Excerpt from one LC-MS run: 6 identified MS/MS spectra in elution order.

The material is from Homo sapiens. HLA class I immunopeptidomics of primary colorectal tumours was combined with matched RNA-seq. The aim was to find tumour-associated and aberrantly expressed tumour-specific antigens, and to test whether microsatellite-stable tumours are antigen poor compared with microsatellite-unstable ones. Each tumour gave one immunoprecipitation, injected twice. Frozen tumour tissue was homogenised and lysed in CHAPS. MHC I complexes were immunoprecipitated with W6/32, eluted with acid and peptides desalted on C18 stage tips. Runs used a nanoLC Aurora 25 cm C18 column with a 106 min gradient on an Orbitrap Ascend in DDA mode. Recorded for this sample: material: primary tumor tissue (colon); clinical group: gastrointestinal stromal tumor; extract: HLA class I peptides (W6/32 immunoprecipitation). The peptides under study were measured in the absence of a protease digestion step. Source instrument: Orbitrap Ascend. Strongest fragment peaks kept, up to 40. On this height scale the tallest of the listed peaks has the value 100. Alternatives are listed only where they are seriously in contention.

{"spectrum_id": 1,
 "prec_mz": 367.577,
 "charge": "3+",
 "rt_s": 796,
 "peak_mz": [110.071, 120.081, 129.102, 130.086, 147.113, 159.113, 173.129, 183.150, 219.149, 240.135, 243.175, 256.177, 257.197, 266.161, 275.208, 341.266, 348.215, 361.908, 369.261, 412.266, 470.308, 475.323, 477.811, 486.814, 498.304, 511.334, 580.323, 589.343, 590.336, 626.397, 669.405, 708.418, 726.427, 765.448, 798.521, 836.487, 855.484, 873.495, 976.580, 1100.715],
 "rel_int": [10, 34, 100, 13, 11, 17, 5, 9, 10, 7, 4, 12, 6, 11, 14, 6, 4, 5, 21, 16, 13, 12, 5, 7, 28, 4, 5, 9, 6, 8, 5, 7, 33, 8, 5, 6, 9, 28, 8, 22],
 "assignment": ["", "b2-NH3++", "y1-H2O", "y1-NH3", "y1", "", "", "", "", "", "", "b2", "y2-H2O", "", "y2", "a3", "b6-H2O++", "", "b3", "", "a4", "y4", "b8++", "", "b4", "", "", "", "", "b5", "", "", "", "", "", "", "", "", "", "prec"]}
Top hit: RVLEKSLKK
P(correct): 0.99
Calculated mass: 1099.7077 Da; Backbone bonds with an ion: 6 of 8; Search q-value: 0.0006; Organism: Homo sapiens
Probable co-eluting peptide: KVFGGTVHKK (3+, m/z 367.56): y3 412.27, y4 511.33, y6 669.41, y7 726.43, y8 873.50

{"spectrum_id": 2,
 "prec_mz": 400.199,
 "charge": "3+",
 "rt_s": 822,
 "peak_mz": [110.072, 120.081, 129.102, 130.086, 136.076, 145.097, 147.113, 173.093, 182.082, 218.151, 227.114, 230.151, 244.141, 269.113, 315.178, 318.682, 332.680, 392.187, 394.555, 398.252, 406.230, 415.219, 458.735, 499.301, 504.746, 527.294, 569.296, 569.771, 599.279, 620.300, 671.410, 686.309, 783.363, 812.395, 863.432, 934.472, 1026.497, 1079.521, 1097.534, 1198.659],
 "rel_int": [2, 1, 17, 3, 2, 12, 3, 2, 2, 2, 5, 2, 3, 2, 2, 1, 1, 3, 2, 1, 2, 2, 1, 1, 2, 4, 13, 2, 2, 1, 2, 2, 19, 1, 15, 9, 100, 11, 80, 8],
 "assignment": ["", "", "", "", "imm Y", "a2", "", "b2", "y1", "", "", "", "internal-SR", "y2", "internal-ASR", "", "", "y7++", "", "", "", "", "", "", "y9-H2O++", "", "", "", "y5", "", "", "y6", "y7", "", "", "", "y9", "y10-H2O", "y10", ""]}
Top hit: TASRPSSSRSY
P(correct): 0.99
Calculated mass: 1197.5738 Da; Backbone bonds with an ion: 7 of 10; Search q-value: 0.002; Organism: Homo sapiens

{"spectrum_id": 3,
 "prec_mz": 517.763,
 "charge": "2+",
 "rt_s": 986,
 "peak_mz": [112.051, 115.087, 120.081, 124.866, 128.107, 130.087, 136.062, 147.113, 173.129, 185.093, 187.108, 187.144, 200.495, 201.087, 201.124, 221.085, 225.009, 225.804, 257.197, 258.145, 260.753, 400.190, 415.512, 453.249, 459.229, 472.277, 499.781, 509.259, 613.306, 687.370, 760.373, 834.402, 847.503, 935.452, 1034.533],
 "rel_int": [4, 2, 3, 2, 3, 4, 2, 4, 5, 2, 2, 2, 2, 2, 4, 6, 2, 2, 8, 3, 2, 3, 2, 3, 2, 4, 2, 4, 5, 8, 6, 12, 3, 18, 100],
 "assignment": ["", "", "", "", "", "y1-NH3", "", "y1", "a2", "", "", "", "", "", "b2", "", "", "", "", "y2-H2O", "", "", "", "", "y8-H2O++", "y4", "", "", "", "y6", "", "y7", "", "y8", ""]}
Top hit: VTM(+15.99)NTPVEK
P(correct): 0.99
Calculated mass: 1033.5114 Da; Backbone bonds with an ion: 5 of 8; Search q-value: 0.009; Organism: Homo sapiens

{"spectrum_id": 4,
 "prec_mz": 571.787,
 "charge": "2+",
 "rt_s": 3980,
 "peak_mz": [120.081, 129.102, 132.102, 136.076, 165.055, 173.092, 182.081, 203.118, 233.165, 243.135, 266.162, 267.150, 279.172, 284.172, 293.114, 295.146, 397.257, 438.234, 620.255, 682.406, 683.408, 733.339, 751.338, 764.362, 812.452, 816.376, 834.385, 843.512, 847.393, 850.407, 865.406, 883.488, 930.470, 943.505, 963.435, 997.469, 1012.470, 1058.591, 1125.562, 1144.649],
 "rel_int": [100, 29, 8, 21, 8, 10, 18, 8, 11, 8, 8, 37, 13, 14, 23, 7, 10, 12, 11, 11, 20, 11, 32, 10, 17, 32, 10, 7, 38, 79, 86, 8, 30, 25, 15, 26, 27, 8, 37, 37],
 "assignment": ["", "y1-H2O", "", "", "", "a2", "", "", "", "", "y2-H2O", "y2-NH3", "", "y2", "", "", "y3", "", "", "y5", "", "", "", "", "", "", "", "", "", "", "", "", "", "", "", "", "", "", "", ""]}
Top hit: EAMEWVIHK
P(correct): 0.90
Calculated mass: 1141.5590 Da; Backbone bonds with an ion: 3 of 8; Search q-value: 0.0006; Organism: Homo sapiens
Probable co-eluting peptide: KPPDPDNTFL (2+, m/z 572.29): y1 132.10, y2 279.17, b4 438.23, b7 764.36, b8 865.41, b9 1012.47

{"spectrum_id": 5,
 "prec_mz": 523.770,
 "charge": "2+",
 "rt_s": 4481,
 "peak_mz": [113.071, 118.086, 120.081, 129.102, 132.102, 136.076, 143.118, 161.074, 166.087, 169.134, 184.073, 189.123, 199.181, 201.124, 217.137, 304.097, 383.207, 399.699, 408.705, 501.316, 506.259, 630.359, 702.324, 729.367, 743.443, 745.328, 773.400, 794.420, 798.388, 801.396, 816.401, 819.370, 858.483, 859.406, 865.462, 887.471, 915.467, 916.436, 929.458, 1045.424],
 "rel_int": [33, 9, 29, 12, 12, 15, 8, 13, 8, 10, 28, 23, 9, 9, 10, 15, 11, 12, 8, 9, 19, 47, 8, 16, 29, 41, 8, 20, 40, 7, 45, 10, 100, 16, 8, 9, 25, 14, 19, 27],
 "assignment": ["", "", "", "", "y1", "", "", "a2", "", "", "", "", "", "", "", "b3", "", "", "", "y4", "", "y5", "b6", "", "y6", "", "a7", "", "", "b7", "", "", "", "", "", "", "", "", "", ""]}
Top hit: GMDIERVNI
P(correct): 0.99
Calculated mass: 1045.5226 Da; Backbone bonds with an ion: 6 of 8; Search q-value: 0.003

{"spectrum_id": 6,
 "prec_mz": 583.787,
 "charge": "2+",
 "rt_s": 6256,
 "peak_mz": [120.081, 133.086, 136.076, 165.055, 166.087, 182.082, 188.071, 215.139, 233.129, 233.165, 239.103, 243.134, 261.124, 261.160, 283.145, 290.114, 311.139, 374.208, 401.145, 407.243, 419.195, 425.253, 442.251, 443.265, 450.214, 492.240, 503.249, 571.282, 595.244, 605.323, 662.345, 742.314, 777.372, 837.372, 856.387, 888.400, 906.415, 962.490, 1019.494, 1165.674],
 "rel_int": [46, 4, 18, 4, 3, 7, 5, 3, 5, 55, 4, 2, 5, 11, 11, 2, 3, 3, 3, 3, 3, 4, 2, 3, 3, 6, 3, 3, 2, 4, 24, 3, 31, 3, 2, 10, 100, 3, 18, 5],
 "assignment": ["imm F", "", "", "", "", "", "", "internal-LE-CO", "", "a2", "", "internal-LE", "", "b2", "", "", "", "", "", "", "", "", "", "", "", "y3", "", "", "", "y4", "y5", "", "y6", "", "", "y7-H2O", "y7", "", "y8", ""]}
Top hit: FLEDGIRMW
P(correct): 0.99
Calculated mass: 1165.5590 Da; Backbone bonds with an ion: 6 of 8; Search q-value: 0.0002; Organism: Homo sapiens